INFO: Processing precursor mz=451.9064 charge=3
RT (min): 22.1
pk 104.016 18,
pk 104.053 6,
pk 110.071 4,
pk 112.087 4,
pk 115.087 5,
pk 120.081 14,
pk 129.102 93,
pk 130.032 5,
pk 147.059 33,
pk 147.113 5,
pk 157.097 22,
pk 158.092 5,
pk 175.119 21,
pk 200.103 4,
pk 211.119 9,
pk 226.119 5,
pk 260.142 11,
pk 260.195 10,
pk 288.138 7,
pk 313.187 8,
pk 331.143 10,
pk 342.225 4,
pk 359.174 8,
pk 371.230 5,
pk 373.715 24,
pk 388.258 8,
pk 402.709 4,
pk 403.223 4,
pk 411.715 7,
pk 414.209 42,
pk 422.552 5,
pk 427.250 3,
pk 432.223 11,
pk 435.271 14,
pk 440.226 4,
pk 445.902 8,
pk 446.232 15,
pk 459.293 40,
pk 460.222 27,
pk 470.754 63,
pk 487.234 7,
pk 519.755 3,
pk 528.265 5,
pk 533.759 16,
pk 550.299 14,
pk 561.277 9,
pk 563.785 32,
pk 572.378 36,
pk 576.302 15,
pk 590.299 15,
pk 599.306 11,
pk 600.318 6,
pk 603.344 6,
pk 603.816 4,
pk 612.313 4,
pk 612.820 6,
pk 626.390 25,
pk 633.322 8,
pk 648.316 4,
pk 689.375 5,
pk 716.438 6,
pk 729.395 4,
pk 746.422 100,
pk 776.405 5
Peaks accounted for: 470.754 y7²⁺, 414.209 b4, 563.785 y9²⁺, 460.222 b8²⁺, 175.119 y1, 533.759 b9²⁺, 446.232 precursor-NH3³⁺, 590.299 b10²⁺, 435.271 y3, 550.299 y4, 120.081 F immonium, 561.277 b5, 211.119 b2-NH3, 633.322 y10-NH3²⁺, 445.902 precursor-H2O³⁺, 158.092 y1-NH3, 528.265 y8²⁺, 689.375 y5-NH3, 776.405 y6-NH3, 112.087 R-NH3 immonium, 648.316 b6, 402.709 b7²⁺, 519.755 y8-NH3²⁺
Putative IDs:
#1 ARADFSRDFLR [firm]
Monoisotopic mass: 1352.6949 Da
Share of listed intensity explained: 36%
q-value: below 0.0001
Source protein: Methylmalonyl-CoA mutase (Amuc_1984, B2UNS9)
Observed mass: 1352.697 Da

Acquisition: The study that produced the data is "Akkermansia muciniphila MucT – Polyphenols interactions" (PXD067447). Biological source: Akkermansia muciniphila ATCC BAA-835. The sample: strain: MucT (ATCC BAA-835); material: cells; medium: basal medium; treatment: vehicle control; time: 21 h. Peptides were produced with trypsin as the protease. The instrument in this experiment was Orbitrap Exploris 480; ions were fragmented by HCD.